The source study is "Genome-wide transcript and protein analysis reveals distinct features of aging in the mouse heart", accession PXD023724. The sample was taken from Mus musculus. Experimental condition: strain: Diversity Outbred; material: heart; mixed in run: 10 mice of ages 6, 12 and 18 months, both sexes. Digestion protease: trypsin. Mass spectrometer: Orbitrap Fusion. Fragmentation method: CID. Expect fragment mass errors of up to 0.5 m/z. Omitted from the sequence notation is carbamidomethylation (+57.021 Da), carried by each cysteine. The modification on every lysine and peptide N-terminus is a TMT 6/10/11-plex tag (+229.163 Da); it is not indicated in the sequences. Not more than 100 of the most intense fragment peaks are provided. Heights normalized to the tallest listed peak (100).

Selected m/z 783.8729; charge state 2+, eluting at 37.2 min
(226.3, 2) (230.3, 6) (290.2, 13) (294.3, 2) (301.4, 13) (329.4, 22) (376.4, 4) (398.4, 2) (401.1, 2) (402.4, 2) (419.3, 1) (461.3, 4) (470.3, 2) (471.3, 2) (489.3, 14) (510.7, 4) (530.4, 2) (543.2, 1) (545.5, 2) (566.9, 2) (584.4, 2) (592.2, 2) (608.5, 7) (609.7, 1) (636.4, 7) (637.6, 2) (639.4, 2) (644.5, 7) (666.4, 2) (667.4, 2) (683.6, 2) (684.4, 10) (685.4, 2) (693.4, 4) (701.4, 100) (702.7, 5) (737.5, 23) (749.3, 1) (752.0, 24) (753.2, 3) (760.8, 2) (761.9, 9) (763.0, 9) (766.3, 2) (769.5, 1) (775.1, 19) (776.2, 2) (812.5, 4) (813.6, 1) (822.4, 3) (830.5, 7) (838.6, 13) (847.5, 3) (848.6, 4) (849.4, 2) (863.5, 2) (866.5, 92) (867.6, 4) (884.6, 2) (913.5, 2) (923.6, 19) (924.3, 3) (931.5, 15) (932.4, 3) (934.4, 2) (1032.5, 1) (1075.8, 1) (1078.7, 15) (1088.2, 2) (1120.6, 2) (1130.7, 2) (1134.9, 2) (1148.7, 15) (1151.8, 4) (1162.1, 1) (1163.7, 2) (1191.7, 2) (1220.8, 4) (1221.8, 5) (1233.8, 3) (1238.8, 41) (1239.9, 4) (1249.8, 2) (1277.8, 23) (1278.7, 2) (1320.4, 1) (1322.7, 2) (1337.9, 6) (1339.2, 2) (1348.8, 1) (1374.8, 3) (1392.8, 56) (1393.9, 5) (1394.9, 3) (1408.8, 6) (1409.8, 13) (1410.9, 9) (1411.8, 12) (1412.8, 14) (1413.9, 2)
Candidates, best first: {"VCFTEGPQEDR": 0.99}
Modified residues: only the fixed ones | Molecular formula: C63[13C]4H104N17[15N]O23S | Explained intensity: 71% | Bond coverage: 9 of 10 | Source protein: Cardiac-enriched FHL2-interacting protein (CEFIP, D3Z1D3) | Protein positions: 746-756 | Organism: Mus musculus
Fragment ions:
  701.4 y6
  866.5 b5
  1392.8 b10
  1238.8 y10
  737.5 b4
  1277.8 b9
  329.4 b1
  775.1 precursor-H2O++
  923.6 b6
  931.5 y8
  1148.7 b8
  1078.7 y9
  489.3 b2
  301.4 a1
  290.2 y2
  838.6 a5
  684.4 y6-NH3
  830.5 y7
  636.4 b3
  608.5 a3
  644.5 y5
  1393.9 b10 iso1
  812.5 y7-H2O
  867.6 b5 iso1
  848.6 b5-H2O
  1239.9 y10 iso1
  461.3 a2
  1374.8 b10-H2O
  932.4 y8 iso1
  402.4 y3-NH3
  1249.8 a9
  1278.7 b9 iso1
  685.4 y6-NH3 iso1
  849.4 b5-H2O iso1
  813.6 y7-H2O iso1